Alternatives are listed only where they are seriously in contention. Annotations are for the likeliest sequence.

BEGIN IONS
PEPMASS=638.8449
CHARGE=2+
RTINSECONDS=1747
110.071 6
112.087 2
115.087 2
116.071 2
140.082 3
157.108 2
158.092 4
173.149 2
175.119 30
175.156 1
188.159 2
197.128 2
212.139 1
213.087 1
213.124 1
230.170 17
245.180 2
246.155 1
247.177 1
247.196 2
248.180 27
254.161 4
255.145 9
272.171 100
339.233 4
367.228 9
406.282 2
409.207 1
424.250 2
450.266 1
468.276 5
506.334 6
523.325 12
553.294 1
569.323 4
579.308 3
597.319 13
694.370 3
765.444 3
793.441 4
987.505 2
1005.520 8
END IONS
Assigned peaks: 175.119: y1 +R | 272.171: y2 +P | 367.228: b1 +[TMT6plex]-H | 468.276: b2 +T | 597.319: b3 +E | 694.370: b4 +P | 793.441: b5 +V | 1005.520: b7 +PD | 157.108: y1-H2O | 158.092: y1-NH3 | 254.161: y2-H2O | 255.145: y2-NH3 | 450.266: b2-H2O | 579.308: b3-H2O | 987.505: b7-H2O | 339.233: a1 | 569.323: a3 | 765.444: a5 | 197.128: internal PV | 213.087: internal PD | 409.207: internal PVPD | 110.071: immonium H | 112.087: immonium R-NH3 | 230.170: tag ion
Top candidate: [TMT6plex]-HTEPVPDPR (almost certain, 99%)
Modified residues: a TMT 6/10/11-plex tag on the N-terminus | Elemental formula: C53[13C]4H90N15[15N]O17 | Monoisotopic mass: 1275.6774 Da | Mass error: -1.7 ppm | Matched intensity: 77% | Backbone bonds with an ion: 7 of 8 | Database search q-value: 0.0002 | Species: Equus caballus | Residues the ladder does not order: P6-D7

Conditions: organism=Equus caballus. Sample details: strain: Thoroughbred; material: gluteus medius muscle; mixed groups: 5 RER-susceptible and 5 control horses in one TMT11 multiplex. Proteins were subjected to digestion with trypsin. MS instrument: Q Exactive HF.